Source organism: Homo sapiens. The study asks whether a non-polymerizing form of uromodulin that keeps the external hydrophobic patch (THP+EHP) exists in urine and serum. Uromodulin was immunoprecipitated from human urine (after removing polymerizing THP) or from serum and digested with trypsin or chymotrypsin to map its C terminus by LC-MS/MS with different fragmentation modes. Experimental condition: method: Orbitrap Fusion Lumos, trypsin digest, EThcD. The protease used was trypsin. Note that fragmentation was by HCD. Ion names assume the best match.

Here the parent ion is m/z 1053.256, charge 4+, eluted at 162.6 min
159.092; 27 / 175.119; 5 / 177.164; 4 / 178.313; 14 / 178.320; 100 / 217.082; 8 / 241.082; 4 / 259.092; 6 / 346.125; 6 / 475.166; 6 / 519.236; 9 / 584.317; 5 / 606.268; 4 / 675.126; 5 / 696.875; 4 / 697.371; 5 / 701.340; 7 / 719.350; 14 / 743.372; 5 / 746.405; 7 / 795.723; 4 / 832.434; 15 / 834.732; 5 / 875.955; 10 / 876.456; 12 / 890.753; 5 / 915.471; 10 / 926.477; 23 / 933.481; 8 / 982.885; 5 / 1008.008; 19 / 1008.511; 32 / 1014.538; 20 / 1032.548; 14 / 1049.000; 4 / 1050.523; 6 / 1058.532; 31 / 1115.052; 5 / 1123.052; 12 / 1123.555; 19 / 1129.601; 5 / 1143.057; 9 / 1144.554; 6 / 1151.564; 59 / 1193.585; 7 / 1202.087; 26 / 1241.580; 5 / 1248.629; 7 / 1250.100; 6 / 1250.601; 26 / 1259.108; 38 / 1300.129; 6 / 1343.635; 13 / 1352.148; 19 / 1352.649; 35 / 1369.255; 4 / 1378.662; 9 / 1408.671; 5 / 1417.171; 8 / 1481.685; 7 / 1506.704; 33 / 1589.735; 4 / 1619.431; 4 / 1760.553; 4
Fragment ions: y1+ +R 175.119; y12++ 696.875; y13++ +V 746.405; y15++ +C(cam)V 875.955; y16++ +T 926.477; y17++ +Y 1008.008; y18++ +T 1058.532; y19++ +Q(deam) 1123.052; y20++ +G 1151.564; y21++ +T 1202.087; y22++ +N 1259.108; y23++ +W 1352.148; b4+ 519.236; b5+ +S 606.268; b6+ +I 719.350; b7+ +L 832.434; b8+ +T 933.481; b9+ +V 1032.548; b11+ +SE 1248.629; b13+ +EE 1506.704; y20-NH3++ 1143.057; y21-NH3++ 1193.585; y22-H2O++ 1250.100; y22-NH3++ 1250.601; y23-NH3++ 1343.635; b6-H2O+ 701.340; b8-H2O+ 915.471; b9-H2O+ 1014.538; internal-SE 217.082; internal-EE-H2O 241.082; internal-EE 259.092; internal-SEE 346.125; internal-SEEE 475.166; W immonium 159.092; y12++ isotope 697.371; y15++ isotope 876.456; y17++ isotope 1008.511; y19++ isotope 1123.555; y23++ isotope 1352.649
Rank 1: YFAHSILTVSEEEWNTGQ(deam)TYTC(cam)VVAHEALPNRVTER selected as M+1 (50%); alternatively YFAHSILTVSEEEWNTGETYTC(cam)VVAHEALPNRVTER selected as M+1 (20%); alternatively YFAHSILTVSEEEWN(deam)TGQ(deam)TYTC(cam)VVAHEALPNRVTER (10%)